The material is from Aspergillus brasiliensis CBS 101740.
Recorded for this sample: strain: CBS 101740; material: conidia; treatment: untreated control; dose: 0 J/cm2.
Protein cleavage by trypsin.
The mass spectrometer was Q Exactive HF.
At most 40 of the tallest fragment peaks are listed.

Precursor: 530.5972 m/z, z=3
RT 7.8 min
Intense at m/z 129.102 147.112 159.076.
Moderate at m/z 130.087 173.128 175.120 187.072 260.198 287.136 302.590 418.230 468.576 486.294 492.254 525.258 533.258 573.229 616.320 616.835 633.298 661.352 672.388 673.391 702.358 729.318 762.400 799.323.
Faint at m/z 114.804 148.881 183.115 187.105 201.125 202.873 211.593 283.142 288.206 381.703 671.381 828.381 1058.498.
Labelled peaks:
y1-18	129.10
y1-17	130.09
y1	147.11
a2	159.08
b2	187.07
y7(2+)	381.70
y4	418.23
y14(3+)	468.58
y15(3+)	492.25
y5	533.26
y6	661.35
y14(2+)	702.36
b8	729.32
y7	762.40
b9	828.38
Proposed sequence: DAGDKAGNVTKDVGDK
Reliability: high
Molecular formula: C64H108N20O27 | Calculated monoisotopic mass: 1588.7693 Da | Error: +0.3 ppm | Explained intensity: 57% | Backbone bonds with an ion: 8 of 15 | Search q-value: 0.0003 | Species: Aspergillus brasiliensis | Observed mass: 1588.770 Da | Residues the ladder does not order: G3-N8, V13-D15